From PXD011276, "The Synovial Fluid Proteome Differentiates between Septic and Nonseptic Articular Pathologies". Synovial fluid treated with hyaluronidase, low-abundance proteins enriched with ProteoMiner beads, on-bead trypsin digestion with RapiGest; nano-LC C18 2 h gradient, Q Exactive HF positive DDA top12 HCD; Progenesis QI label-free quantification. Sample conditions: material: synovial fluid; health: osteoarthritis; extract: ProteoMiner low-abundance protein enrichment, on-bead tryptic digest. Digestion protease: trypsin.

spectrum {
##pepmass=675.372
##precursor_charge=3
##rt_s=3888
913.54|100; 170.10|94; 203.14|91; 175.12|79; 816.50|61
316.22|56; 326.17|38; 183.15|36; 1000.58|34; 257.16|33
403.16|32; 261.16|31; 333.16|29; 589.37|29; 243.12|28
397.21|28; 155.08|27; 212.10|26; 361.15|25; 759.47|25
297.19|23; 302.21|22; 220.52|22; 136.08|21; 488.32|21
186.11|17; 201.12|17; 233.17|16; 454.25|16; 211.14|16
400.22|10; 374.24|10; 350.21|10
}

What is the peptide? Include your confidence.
{"PLDALGSEGALSPGGLTSLLR": "high"}

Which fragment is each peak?
int(PG) 155.08, y1 175.12, a2 183.15, int(LS) 201.12, b2 211.14, int(PGG) 212.10, b3 326.17, b4 397.21, y4 488.32, y5 589.37, y7 759.47, y8 816.50, y9 913.54, y10 1000.58

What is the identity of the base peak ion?
It is y9 at m/z 913.54: the last 9 residues (PGGLTSLLR), charge 1+.

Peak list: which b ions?
b2, b3 and b4.

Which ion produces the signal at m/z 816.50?
m/z 816.50 is identified as y8, representing the last 8 residues (GGLTSLLR), charge 1+.

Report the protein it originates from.
C4a anaphylatoxin (LOC100059239, A0A9L0R7H5), residues 985 to 1005.